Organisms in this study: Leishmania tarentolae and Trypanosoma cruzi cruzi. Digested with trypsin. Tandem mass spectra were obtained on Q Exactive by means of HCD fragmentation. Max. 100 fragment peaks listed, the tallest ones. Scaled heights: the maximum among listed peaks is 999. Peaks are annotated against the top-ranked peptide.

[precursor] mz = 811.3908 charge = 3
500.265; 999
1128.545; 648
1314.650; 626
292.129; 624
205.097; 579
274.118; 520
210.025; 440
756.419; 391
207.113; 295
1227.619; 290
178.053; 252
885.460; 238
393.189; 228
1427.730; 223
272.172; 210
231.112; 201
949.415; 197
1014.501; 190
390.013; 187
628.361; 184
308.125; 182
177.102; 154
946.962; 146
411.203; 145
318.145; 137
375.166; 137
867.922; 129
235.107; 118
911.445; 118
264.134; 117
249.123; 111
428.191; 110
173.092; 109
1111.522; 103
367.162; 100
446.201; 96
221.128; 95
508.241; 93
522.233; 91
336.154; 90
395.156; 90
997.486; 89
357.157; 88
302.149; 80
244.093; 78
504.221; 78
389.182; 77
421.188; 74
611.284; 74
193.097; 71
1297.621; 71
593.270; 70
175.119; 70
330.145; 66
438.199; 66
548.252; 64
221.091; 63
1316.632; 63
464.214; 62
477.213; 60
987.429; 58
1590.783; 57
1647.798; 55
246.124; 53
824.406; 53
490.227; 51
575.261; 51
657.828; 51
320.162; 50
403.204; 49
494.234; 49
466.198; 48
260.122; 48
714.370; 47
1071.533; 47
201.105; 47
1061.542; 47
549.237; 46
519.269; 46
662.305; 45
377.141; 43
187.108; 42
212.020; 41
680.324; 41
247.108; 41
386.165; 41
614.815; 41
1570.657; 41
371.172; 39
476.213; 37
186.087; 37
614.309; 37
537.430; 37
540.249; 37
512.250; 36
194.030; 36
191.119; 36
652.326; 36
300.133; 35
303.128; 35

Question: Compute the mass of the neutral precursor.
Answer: 2431.151 Da, which is the difference m/z − 1.00728 multiplied by 3.

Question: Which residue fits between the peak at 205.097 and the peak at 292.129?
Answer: The observed gap, 87.032, agrees with the residue mass of serine (S), 87.032.

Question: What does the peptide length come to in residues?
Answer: Number of residues: 23.

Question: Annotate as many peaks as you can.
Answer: 175.119 (y1), 272.172 (y2), 500.265 (y4), 628.361 (y5), 756.419 (y7), 885.460 (y8), 1014.501 (y9), 1128.545 (y10), 1227.619 (y11), 614.309 (y11²⁺), 1314.650 (y12), 657.828 (y12²⁺), 1427.730 (y13), 714.370 (y13²⁺), 1590.783 (y14), 1647.798 (y15), 824.406 (y15²⁺), 867.922 (y16²⁺), 911.445 (y17²⁺), 946.962 (y18²⁺), 997.486 (y19²⁺), 205.097 (b2), 292.129 (b3), 540.249 (b5), 611.284 (b6), 1111.522 (y10-NH3), 1297.621 (y12-NH3), 274.118 (b3-H2O), 421.188 (b4-H2O), 522.233 (b5-H2O), 593.270 (b6-H2O), 987.429 (b10-H2O), 177.102 (a2), 264.134 (a3), 512.250 (a5), 173.092 (internal TA), 187.108 (internal SV), 193.097 (internal GY-CO), 207.113 (internal SF-CO), 221.091 (internal GY), 221.128 (internal FT-CO), 231.112 (internal FT-H2O), 235.107 (internal SF), 244.093 (internal NE), 249.123 (internal FT), 260.122 (internal TAS), 302.149 (internal FTA-H2O), 303.128 (internal ASSG), 308.125 (internal SGY), 318.145 (internal SFT-H2O), 320.162 (internal FTA), 336.154 (internal SFT), 395.156 (internal SSGY), 614.815 (y11²⁺+i)

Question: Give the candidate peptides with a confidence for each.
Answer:
- FGSFTASSGYLSVNEEGAKPMPR 99%

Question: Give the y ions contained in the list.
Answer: y1, y2, y4, y5, y7, y8, y9, y10, y11, y12, y13, y14, y15, y16, y17, y18 and y19.

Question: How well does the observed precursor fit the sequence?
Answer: theoretical_mz=811.3899; error=+1.1 ppm.

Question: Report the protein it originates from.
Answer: Mitochondrial RNA binding complex 1 subunit (LtaPh_2119400, A0A640KLW5, Leishmania tarentolae), residues 232 to 254.